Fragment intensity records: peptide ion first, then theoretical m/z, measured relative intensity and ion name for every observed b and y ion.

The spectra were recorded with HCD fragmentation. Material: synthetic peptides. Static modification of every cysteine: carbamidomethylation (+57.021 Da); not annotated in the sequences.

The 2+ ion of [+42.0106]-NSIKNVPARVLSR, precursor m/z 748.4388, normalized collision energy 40
175.119 , 59 (y1);
244.093 , 100 (b2);
262.151 , 9 (y2);
357.177 , 18 (b3);
375.235 , 10 (y3);
399.751 , 6 (y7(2+));
449.285 , 4 (y8(2+));
474.303 , 14 (y4);
485.272 , 4 (b4);
506.307 , 7 (y9(2+));
511.791 , 2 (b9(2+));
570.354 , 12 (y10(2+));
599.315 , 22 (b5);
626.896 , 5 (y11(2+));
670.412 , 11 (y12(2+));
698.383 , 9 (b6);
798.494 , 19 (y7);
897.563 , 4 (y8);
1011.606 , 8 (y9);
1022.574 , 4 (b9);
1139.701 , 6 (y10);
1321.759 , 2 (b12)

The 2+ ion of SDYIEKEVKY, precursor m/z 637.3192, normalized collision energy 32
182.081 , 35 (y1);
203.066 , 44 (b2);
310.176 , 57 (y2);
366.130 , 100 (b3);
409.245 , 18 (y3);
433.201 , 10 (b7(2+));
454.758 , 14 (y7(2+));
479.214 , 20 (b4);
536.290 , 30 (y8(2+));
538.287 , 12 (y4);
593.803 , 4 (y9(2+));
608.256 , 15 (b5);
666.382 , 31 (y5);
736.351 , 7 (b6);
795.425 , 56 (y6);
865.394 , 59 (b7);
908.509 , 41 (y7);
964.462 , 40 (b8);
1071.572 , 13 (y8)

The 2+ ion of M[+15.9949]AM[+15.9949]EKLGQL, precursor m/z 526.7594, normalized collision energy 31
132.102 , 65 (y1);
219.080 , 90 (b2);
260.160 , 18 (y2);
317.182 , 12 (y3);
366.115 , 40 (b3);
397.183 , 5 (b7(2+));
417.723 , 26 (y7(2+));
430.266 , 11 (y4);
453.242 , 14 (y8(2+));
461.212 , 47 (b8(2+));
495.158 , 18 (b4);
558.361 , 32 (y5);
623.253 , 7 (b5);
687.404 , 67 (y6);
736.337 , 25 (b6);
793.358 , 24 (b7);
834.439 , 100 (y7);
905.476 , 38 (y8);
921.417 , 26 (b8)

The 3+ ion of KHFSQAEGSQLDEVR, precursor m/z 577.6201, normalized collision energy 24
175.119 , 8 (y1);
266.161 , 9 (b2);
274.187 , 18 (y2);
314.664 , 2 (b5(2+));
316.174 , 8 (y5(2+));
350.182 , 14 (b6(2+));
380.203 , 13 (y6(2+));
403.230 , 13 (y3);
413.230 , 12 (b3);
414.704 , 39 (b7(2+));
423.719 , 10 (y7(2+));
443.214 , 20 (b8(2+));
452.230 , 8 (y8(2+));
486.730 , 30 (b9(2+));
500.262 , 3 (b4);
516.751 , 6 (y9(2+));
518.257 , 88 (y4);
550.760 , 60 (b10(2+));
552.270 , 5 (y10(2+));
607.302 , 37 (b11(2+));
616.299 , 2 (y11(2+));
628.320 , 9 (b5);
631.341 , 100 (y5);
659.815 , 5 (y12(2+));
664.815 , 11 (b12(2+));
699.357 , 15 (b6);
729.336 , 9 (b13(2+));
733.350 , 4 (y13(2+));
759.400 , 35 (y6);
778.871 , 4 (b14(2+));
801.879 , 3 (y14(2+));
828.400 , 24 (b7);
846.432 , 14 (y7);
885.421 , 16 (b8);
903.453 , 48 (y8);
972.453 , 12 (b9);
1032.496 , 11 (y9);
1100.512 , 9 (b10);
1103.533 , 4 (y10)

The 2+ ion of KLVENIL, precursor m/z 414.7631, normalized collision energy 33
132.102 , 100 (y1);
242.186 , 9 (b2);
245.186 , 7 (y2);
341.255 , 29 (b3);
359.229 , 1 (y3);
470.297 , 26 (b4);
584.340 , 51 (b5);
697.424 , 22 (b6)

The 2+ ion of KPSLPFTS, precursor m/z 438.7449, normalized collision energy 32
106.050 , 53 (y1);
207.098 , 50 (y2);
226.155 , 15 (b2);
262.166 , 8 (b5(2+));
313.187 , 4 (b3);
354.166 , 2 (y3);
386.224 , 4 (b7(2+));
426.271 , 82 (b4);
451.219 , 6 (y4);
523.324 , 26 (b5);
670.392 , 100 (b6);
771.440 , 15 (b7)

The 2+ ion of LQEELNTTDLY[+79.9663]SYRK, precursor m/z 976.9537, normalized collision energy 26
242.150 , 73 (b2);
371.193 , 29 (b3);
500.235 , 50 (b4);
553.309 , 37 (y4);
613.319 , 29 (b5);
727.362 , 46 (b6);
791.861 , 35 (y12(2+));
796.339 , 33 (y5);
828.410 , 17 (b7);
856.382 , 85 (y13(2+));
903.901 , 27 (b14(2+));
909.423 , 52 (y6);
920.412 , 20 (y14(2+));
1024.450 , 50 (y7);
1044.484 , 19 (b9);
1125.498 , 53 (y8);
1157.568 , 6 (b10);
1226.545 , 60 (y9);
1340.588 , 100 (y10);
1453.672 , 42 (y11);
1582.715 , 20 (y12);
1711.757 , 19 (y13)

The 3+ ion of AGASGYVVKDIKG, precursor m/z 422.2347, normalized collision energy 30
129.066 , 100 (b2);
200.103 , 11 (b3);
204.134 , 75 (y2);
287.135 , 4 (b4);
317.218 , 88 (y3);
379.742 , 13 (y7(2+));
432.245 , 17 (y4);
461.274 , 16 (y8(2+));
489.785 , 33 (y9(2+));
533.301 , 87 (y10(2+));
560.340 , 42 (y5);
568.819 , 28 (y11(2+));
597.330 , 51 (y12(2+));
659.409 , 63 (y6);
758.477 , 50 (y7);
921.540 , 11 (y8);
978.562 , 14 (y9);
1065.594 , 8 (y10)

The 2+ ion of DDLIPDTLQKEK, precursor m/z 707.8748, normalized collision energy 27
231.061 , 5 (b2);
344.145 , 73 (b3);
404.250 , 2 (y3);
457.229 , 10 (b4);
479.764 , 20 (y8(2+));
532.309 , 2 (y4);
536.306 , 6 (y9(2+));
592.848 , 2 (y10(2+));
650.361 , 1 (y11(2+));
746.441 , 5 (y6);
861.468 , 2 (y7);
958.520 , 100 (y8);
1071.604 , 4 (y9)